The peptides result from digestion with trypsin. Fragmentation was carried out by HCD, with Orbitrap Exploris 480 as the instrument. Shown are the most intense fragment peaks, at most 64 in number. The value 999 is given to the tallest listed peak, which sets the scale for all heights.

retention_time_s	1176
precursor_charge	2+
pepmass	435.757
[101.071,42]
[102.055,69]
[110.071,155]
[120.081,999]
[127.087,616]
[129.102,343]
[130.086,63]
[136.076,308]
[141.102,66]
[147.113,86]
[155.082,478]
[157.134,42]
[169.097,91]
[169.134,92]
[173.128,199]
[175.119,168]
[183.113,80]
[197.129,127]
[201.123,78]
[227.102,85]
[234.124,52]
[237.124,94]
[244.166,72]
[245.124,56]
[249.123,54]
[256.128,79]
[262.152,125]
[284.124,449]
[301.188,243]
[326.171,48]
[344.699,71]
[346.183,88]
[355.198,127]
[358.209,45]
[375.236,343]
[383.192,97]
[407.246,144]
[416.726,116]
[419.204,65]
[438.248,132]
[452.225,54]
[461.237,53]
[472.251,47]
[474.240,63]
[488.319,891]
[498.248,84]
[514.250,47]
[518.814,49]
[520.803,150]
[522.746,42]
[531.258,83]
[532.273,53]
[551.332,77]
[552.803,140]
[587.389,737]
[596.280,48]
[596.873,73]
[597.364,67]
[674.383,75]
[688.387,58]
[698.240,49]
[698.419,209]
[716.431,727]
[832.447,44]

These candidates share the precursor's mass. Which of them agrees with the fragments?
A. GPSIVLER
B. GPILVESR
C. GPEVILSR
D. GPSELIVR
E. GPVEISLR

C, GPEVILSR.

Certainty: high
Assigned peaks:
102.055 → imm. E
127.087 → a2
155.082 → b2
175.119 → y1
227.102 → int. PE
245.124 → y2-NH3
256.128 → a3
262.152 → y2
284.124 → b3
326.171 → int. PEV
355.198 → a4
358.209 → y3-NH3
375.236 → y3
383.192 → b4
407.246 → y7²⁺
488.319 → y4
587.389 → y5
698.419 → y6-H2O
716.431 → y6
Looks chimeric with: VTYPAFNDGSHIHGPK, charge 4, m/z 435.72; its peaks: y1 147.113, b2 201.123, y2 244.166, y3 301.188, y4 438.248, b4 461.237, y5 551.332, y6 688.387, y8 832.447